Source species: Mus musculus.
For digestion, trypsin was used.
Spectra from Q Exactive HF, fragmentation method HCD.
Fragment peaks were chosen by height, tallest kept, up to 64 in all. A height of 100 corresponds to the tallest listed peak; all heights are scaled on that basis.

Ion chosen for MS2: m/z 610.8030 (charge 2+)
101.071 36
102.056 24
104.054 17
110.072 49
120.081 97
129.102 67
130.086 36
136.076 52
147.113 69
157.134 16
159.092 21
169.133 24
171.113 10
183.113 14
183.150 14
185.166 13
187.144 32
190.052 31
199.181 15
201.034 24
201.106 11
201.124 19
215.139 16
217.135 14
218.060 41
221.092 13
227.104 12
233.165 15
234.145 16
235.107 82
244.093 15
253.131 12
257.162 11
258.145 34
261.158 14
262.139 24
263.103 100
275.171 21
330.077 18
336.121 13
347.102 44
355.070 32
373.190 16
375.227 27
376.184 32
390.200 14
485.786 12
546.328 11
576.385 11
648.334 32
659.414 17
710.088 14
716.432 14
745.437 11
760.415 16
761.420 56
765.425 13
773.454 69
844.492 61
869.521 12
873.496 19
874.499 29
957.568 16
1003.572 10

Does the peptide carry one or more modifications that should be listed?
No reportable modification.

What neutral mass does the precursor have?
First m/z − 1.00728, then × 2: 1219.591 Da.

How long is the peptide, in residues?
A total of 10 residues.

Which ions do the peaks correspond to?
147.113 y1 | 129.102 y1-H2O | 761.420 y6 | 347.102 b3 | 218.060 b2 | 130.086 y1-NH3 | 648.334 y5 | 874.499 y7 | 375.227 y3 | 201.034 b2-NH3 | 102.056 immonium E | 262.139 y2 | 159.092 immonium W | 330.077 b3-NH3

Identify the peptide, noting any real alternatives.
CNEIISWLDK (99%)

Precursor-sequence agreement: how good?
The mass error is +0.6 ppm, as the calculated m/z is 610.8026.

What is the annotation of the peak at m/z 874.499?
What appears at m/z 874.499 is y7, namely the last 7 residues (IISWLDK), charge 1+.

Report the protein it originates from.
Heat shock cognate 71 kDa protein (Hspa8, P63017), residues 574 to 583.

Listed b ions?
b2 and b3.